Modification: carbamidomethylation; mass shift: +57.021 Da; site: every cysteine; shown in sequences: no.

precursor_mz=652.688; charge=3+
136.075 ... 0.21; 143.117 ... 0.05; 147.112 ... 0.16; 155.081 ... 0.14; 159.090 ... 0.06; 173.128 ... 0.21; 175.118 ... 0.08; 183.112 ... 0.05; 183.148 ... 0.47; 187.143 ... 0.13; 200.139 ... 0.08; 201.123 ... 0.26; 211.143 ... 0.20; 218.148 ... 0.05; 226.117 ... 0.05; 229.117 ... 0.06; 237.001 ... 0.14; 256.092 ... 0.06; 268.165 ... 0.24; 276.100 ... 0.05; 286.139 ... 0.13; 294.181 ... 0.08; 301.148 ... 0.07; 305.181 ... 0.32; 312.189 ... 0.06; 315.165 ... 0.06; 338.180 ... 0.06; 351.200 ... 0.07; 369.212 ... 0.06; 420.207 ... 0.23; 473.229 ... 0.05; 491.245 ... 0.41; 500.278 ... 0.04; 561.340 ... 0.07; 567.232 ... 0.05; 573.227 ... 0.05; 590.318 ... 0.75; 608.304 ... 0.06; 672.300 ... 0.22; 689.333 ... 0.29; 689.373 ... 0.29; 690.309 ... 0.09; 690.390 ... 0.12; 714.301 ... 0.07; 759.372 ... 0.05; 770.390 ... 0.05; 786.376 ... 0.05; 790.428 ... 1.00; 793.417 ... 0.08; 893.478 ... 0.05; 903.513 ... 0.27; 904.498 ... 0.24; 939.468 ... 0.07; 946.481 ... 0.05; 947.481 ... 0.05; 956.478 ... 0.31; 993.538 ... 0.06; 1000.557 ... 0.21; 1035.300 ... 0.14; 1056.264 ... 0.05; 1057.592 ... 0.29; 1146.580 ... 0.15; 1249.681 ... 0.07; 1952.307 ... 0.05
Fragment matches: 147.112 = y1+ +K | 218.148 = y2+ +A | 305.181 = y3+ +S | 420.207 = y4+ +D | 491.245 = y5+ +A | 590.318 = y6+ +V | 689.373 = y7+ +V | 790.428 = y8+ +T | 903.513 = y9+ +L | 1000.557 = y10+ +P | 1057.592 = y11+ +G | 301.148 = b3+ +VSN | 689.333 = b7+ | 786.376 = b8+ +P | 956.478 = b10+ +LG | 200.139 = y2-H2O+ | 201.123 = y2-NH3+ | 473.229 = y5-H2O+ | 672.300 = b7-NH3+ | 939.468 = b10-NH3+ | 155.081 = int GP | 183.148 = int PL-CO | 211.143 = int PL | 226.117 = int GAP | 268.165 = int PLG | 276.100 = int M[Oxidation]GA | 286.139 = int VAD | 294.181 = int PLT-H2O | 312.189 = int PLT | 315.165 = int SNL | 369.212 = int GPLT
ID: VSNLM[Oxidation]GAPLGPLTVVADSAK - 0.99
Mods: oxidation on M5
Chemical formula: C85H146N22O28S
Explained intensity: 71%
Neutral mass: 1955.042 Da
Order not fixed by the main ion series: V1-N3, L4-A7

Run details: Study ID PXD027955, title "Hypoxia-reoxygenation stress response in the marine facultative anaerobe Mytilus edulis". Sample: Mytilus edulis. Proteolysis was carried out with trypsin. Acquisition was done on Q Exactive.